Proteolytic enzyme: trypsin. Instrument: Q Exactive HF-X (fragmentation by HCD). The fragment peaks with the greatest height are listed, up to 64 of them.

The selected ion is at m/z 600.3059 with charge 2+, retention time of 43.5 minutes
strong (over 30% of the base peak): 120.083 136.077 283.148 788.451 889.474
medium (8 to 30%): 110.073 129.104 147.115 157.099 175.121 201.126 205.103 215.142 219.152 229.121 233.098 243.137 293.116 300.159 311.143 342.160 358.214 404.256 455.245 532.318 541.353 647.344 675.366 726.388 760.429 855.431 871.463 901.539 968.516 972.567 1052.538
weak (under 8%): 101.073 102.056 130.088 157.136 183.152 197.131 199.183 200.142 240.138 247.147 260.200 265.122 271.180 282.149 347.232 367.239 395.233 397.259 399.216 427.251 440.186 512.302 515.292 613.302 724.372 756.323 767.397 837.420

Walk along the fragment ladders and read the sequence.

The precursor has m/z 600.3059 and charge 2+, which gives a neutral mass of 1198.597 Da.

Beginning at water plus a proton (19.018), read the y ions from the C-terminus:
y1 147.115: +128.097 = K
y2 260.200: +113.085 = L/I
y3 347.232: +87.032 = S
y4 404.256: +57.024 = G
y5 532.318: +128.062 = Q
y6 647.344: +115.026 = D
y7 760.429: +113.085 = L/I
y8 889.474: +129.045 = E
y9 1052.538: +163.064 = Y
Interval from the last y ion to the full peptide (MH+): 147.07 = F

The b ions, taken from the N-terminus, build up from a proton (1.007):
b2 311.143: +310.136 = maybe F + Y; order not shown
b3 440.186: +129.043 = E

FYELDQGSIK, calculated mass 1198.587 Da, is the peptide that was matched. Caveat: nothing in these steps tells L from I.

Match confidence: 90%
Peak identities: 120.083 is imm. F, 283.148 is a2, 136.077 is imm. Y, 889.474 is y8, 760.429 is y7, 311.143 is b2, 129.104 is y1-H2O, 647.344 is y6, 201.126 is internal SI, 532.318 is y5, 147.115 is y1, 1052.538 is y9, 871.463 is y8-H2O, 215.142 is internal EL-CO, 404.256 is y4, 243.137 is internal EL, 293.116 is internal YE, 440.186 is b3, 515.292 is y5-NH3, 101.073 is imm. Q, 260.200 is y2, 130.088 is y1-NH3, 102.056 is imm. E, 265.122 is internal YE-CO, 347.232 is y3
Likely also present: EVAIIYISHR, 2+, precursor 600.85. Ions: 175.121 is y1, 229.121 is b2, 300.159 is b3, 399.216 is y3, 512.302 is y4, 675.366 is y5, 788.451 is y6, 901.539 is y7